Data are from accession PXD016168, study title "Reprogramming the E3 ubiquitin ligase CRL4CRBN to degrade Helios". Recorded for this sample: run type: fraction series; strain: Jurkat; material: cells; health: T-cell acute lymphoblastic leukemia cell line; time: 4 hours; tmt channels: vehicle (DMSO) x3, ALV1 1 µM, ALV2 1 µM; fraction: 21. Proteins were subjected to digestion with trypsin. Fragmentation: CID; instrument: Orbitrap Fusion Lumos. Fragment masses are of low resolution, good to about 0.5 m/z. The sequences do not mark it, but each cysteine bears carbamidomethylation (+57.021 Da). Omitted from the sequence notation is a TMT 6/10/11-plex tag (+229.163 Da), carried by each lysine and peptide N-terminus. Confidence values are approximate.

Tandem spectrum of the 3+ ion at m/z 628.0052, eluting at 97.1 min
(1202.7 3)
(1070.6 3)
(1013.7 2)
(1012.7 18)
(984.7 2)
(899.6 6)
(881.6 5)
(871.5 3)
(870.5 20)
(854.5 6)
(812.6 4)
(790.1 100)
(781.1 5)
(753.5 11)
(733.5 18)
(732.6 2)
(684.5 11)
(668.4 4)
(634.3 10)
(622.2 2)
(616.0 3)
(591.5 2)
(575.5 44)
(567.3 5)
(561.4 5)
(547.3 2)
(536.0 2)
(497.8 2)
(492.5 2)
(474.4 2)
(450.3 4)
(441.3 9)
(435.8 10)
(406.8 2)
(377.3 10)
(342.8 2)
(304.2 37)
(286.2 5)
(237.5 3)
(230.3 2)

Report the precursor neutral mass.
A neutral mass of 1880.994 Da follows from (m/z − 1.00728) × 3.

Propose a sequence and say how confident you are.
{"FPPIQSIHVSQDER": 0.99}

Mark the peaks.
304.2 = y2 | 547.3 = y4 | 634.3 = y5 | 733.5 = y6 | 870.5 = y7 | 435.8 = y7^2+ | 1070.6 = y9 | 536.0 = y9^2+ | 753.5 = y13^2+ | 377.3 = b1 | 474.4 = b2 | 684.5 = b4 | 342.8 = b4^2+ | 812.6 = b5 | 406.8 = b5^2+ | 899.6 = b6 | 450.3 = b6^2+ | 1012.7 = b7 | 575.5 = b8^2+ | 668.4 = b10^2+ | 790.1 = b12^2+ | 854.5 = b13^2+ | 881.6 = b6-H2O | 497.8 = b7-H2O^2+ | 616.0 = b9-H2O^2+ | 781.1 = b12-H2O^2+ | 871.5 = y7 isotope | 1013.7 = b7 isotope

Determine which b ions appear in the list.
b1, b2, b4, b5, b6, b7, b8, b10, b12 and b13.

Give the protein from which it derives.
H(+)/Cl(-) exchange transporter 7 (CLCN7, P51798), residues 718 to 731.

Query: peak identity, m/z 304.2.
m/z 304.2, ion y2, the last 2 residues (ER), charge 1+.

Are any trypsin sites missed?
Zero missed sites.